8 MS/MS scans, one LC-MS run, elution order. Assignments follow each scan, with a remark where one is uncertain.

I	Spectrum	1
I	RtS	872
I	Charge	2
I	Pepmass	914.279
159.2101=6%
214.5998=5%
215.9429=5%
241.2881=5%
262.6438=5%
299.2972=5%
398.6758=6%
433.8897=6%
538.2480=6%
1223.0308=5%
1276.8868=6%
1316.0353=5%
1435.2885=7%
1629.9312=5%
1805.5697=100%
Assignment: no confident match

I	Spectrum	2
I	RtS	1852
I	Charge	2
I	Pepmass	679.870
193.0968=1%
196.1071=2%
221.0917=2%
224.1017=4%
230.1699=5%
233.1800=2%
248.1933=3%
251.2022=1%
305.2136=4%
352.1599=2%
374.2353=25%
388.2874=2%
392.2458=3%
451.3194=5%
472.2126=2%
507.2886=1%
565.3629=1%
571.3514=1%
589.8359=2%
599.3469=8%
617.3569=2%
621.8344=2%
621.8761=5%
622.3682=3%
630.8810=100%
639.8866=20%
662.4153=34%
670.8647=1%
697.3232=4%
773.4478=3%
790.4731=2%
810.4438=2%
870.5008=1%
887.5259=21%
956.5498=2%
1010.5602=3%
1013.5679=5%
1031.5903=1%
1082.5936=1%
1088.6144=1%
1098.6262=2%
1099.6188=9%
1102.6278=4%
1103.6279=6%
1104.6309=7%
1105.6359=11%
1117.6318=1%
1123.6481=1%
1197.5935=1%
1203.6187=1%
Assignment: (+304.21)-PGAS(+79.97)PNK(+304.21) (confidence 0.25); alternatively (+304.21)-T(+79.97)NPPGGK(+304.21) (confidence 0.05); alternatively none of these (confidence 0.70)
More than one sequence is compatible with the scan.
Assignments for the first candidate: 451.3194 is y(1); 565.3629 is y(2); 662.4153 is y(3); 697.3232 is b(4); 599.3469 is b(4)-H3PO4; 810.4438 is b(6)-H3PO4; 630.8810 is p-H3PO4++; 670.8647 is p-H2O++; 305.2136 is whole tag

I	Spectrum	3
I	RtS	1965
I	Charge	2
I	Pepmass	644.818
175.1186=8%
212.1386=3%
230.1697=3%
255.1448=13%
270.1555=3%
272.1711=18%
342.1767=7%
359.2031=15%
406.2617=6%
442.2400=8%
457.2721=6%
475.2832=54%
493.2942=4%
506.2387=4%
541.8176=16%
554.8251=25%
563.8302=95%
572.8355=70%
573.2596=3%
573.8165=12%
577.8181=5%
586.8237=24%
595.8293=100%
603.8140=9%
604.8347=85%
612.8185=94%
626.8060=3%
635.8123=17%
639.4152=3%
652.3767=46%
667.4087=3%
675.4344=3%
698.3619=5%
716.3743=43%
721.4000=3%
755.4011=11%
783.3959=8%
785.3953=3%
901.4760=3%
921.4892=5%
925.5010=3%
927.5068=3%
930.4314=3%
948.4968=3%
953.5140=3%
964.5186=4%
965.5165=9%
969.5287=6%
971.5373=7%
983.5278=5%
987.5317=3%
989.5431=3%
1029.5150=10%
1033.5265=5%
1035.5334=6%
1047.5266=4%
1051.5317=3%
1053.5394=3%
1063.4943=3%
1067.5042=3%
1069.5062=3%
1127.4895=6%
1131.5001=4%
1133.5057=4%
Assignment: (+304.21)-TS(+79.97)PIM(+15.99)SPR (confidence 0.99)
Assignments: 175.1186 is y(1); 272.1711 is y(2); 359.2031 is y(3); 506.2387 is y(4); 716.3743 is y(6); 406.2617 is b(1); 573.2596 is b(2); 783.3959 is b(4); 930.4314 is b(5); 255.1448 is y(2)-NH3; 342.1767 is y(3)-NH3; 442.2400 is y(4)-CH4SO; 652.3767 is y(6)-CH4SO; 698.3619 is y(6)-H2O; 785.3953 is y(7)-H3PO4; 475.2832 is b(2)-H3PO4; 755.4011 is a(4); 595.8293 is p-H3PO4++; 612.8185 is p-CH4SO++; 635.8123 is p-H2O++

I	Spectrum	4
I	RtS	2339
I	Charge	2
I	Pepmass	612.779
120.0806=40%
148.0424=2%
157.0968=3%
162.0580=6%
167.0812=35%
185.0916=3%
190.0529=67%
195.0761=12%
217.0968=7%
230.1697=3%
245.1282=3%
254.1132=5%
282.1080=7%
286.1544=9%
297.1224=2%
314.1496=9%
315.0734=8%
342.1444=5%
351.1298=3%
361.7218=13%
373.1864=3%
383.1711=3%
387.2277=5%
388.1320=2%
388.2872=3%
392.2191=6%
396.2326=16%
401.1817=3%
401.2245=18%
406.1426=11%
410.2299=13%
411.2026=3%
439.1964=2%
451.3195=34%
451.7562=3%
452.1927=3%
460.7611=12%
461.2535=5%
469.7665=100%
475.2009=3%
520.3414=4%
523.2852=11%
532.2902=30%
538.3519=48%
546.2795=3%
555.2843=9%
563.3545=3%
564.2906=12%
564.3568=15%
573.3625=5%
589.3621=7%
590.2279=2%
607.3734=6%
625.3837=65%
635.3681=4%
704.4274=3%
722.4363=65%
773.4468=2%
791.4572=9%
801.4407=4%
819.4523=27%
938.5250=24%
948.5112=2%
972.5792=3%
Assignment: unidentified

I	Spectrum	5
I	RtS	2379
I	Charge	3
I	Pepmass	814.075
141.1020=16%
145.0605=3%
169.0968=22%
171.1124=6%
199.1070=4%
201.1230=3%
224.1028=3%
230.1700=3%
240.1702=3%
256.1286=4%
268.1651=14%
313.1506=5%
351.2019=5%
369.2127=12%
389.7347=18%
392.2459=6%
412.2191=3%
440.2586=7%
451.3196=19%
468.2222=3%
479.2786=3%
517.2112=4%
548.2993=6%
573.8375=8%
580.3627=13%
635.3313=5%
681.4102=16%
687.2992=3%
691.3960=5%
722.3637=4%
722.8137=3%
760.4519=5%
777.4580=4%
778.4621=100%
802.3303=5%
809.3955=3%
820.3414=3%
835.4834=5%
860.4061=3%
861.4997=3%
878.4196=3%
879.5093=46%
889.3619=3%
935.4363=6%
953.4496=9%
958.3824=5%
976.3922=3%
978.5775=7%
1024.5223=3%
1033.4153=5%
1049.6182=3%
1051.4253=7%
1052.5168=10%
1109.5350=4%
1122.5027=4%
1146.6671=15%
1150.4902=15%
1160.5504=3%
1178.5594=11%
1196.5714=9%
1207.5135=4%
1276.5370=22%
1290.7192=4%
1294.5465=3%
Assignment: (+304.21)-SSS(+79.97)SSSSGVGSPAVTPTEK(+304.21) (confidence 0.80); alternatively (+304.21)-SSSS(+79.97)SSSGVGSPAVTPTEK(+304.21) (confidence 0.10)
The doubt is over which residue is modified.
Assignments for the first candidate: 451.3196 is y(1); 580.3627 is y(2); 681.4102 is y(3); 778.4621 is y(4); 389.7347 is y(4)++; 879.5093 is y(5); 440.2586 is y(5)++; 978.5775 is y(6); 1049.6182 is y(7); 1146.6671 is y(8); 573.8375 is y(8)++; 1290.7192 is y(10); 392.2459 is b(1); 479.2786 is b(2); 820.3414 is b(5); 1051.4253 is b(8); 1150.4902 is b(9); 1207.5135 is b(10); 1294.5465 is b(11); 760.4519 is y(4)-H2O; 861.4997 is y(5)-H2O; 548.2993 is b(3)-H3PO4; 635.3313 is b(4)-H3PO4; 722.3637 is b(5)-H3PO4; 802.3303 is b(5)-H2O; 809.3955 is b(6)-H3PO4; 889.3619 is b(6)-H2O; 976.3922 is b(7)-H2O; 953.4496 is b(8)-H3PO4; 1033.4153 is b(8)-H2O; 1052.5168 is b(9)-H3PO4; 1109.5350 is b(10)-H3PO4; 1196.5714 is b(11)-H3PO4; 1276.5370 is b(11)-H2O; 1122.5027 is a(9); 141.1020 is internal-PA-CO; 145.0605 is internal-SG; 169.0968 is internal-PA; 171.1124 is internal-AV; 199.1070 is internal-TP; 201.1230 is internal-VT; 256.1286 is internal-SPA; 268.1651 is internal-PAV; 313.1506 is internal-GSPA; 369.2127 is internal-PAVT

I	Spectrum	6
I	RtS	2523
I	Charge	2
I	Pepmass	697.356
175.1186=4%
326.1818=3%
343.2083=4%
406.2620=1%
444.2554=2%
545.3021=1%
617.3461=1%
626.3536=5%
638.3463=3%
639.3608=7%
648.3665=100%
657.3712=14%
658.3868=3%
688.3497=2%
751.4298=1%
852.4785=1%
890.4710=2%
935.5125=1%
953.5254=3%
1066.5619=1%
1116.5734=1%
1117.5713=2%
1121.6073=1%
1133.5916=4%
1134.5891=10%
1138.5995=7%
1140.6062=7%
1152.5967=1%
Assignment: (+304.21)-TYS(+79.97)LTTPAR (confidence 0.98)
Assignments: 175.1186 is y(1); 343.2083 is y(3); 444.2554 is y(4); 545.3021 is y(5); 658.3868 is y(6); 406.2620 is b(1); 326.1818 is y(3)-NH3; 890.4710 is y(8)-H3PO4; 638.3463 is b(3)-H3PO4; 751.4298 is b(4)-H3PO4; 852.4785 is b(5)-H3PO4; 953.5254 is b(6)-H3PO4; 1121.6073 is b(8)-H3PO4; 648.3665 is p-H3PO4++; 688.3497 is p-H2O++

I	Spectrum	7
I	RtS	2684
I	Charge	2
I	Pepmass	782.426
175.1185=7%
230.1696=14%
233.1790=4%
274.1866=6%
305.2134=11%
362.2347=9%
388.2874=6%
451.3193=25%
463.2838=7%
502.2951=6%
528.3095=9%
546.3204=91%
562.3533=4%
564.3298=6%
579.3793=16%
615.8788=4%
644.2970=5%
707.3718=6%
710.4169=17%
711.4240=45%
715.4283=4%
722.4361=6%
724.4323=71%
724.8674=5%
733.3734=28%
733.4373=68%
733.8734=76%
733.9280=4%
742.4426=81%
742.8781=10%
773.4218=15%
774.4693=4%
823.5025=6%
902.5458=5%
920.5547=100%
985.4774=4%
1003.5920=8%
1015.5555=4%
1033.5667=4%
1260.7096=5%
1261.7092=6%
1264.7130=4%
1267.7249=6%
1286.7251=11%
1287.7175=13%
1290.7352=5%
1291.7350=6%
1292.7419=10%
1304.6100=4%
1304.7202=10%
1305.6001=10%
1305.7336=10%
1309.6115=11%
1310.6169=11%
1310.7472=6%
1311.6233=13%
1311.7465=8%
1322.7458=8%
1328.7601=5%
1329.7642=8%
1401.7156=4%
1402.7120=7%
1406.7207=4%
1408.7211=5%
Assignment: (+304.21)-GTT(+79.97)PLMQK(+304.21) (confidence 0.99)
Assignments: 451.3193 is y(1); 579.3793 is y(2); 710.4169 is y(3); 823.5025 is y(4); 920.5547 is y(5); 362.2347 is b(1); 463.2838 is b(2); 644.2970 is b(3); 985.4774 is b(6); 562.3533 is y(2)-NH3; 1003.5920 is y(6)-H3PO4; 502.2951 is y(6)-H3PO4++; 546.3204 is b(3)-H3PO4; 1015.5555 is b(7)-H3PO4; 733.4373 is p-H3PO4++; 773.4218 is p-H2O++; 305.2134 is whole tag

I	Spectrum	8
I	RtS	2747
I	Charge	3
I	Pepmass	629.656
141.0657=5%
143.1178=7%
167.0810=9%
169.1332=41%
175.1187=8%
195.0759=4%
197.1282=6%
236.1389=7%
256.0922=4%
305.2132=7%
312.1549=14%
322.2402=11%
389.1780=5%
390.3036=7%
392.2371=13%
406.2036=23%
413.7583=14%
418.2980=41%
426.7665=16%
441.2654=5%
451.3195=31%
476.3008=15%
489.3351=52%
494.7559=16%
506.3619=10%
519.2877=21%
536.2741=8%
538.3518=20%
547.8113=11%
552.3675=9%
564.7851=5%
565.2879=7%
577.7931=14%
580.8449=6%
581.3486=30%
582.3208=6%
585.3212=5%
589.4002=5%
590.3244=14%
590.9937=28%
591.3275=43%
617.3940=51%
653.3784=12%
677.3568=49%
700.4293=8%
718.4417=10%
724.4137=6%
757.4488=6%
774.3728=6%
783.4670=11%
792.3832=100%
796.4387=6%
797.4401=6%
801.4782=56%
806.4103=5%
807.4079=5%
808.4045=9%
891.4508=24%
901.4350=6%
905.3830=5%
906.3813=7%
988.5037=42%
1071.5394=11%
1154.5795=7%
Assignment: (+304.21)-LAQTT(+79.97)PVDSALGSSR (confidence 0.99)
Assignments: 175.1187 is y(1); 406.2036 is y(4); 519.2877 is y(5); 590.3244 is y(6); 677.3568 is y(7); 792.3832 is y(8); 891.4508 is y(9); 988.5037 is y(10); 494.7559 is y(10)++; 418.2980 is b(1); 489.3351 is b(2); 617.3940 is b(3); 718.4417 is b(4); 389.1780 is y(4)-NH3; 774.3728 is y(8)-H2O; 1071.5394 is y(11)-H3PO4; 536.2741 is y(11)-H3PO4++; 700.4293 is b(4)-H2O; 801.4782 is b(5)-H3PO4; 390.3036 is a(1); 589.4002 is a(3); 169.1332 is internal-PV-CO; 197.1282 is internal-PV; 312.1549 is internal-PVD; 305.2132 is whole tag

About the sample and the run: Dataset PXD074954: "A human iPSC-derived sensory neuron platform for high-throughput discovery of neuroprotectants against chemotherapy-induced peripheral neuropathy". Sample species: Homo sapiens. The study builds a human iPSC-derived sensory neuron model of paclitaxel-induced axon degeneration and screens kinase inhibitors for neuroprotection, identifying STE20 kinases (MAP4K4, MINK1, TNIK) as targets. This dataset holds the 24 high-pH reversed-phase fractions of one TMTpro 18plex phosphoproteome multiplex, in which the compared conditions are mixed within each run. The sample: run type: fraction series; extract: Fe-NTA phosphopeptide enrichment; fraction: 16. The sample was digested using trypsin. The spectra come from Orbitrap Ascend, and fragmentation was by HCD.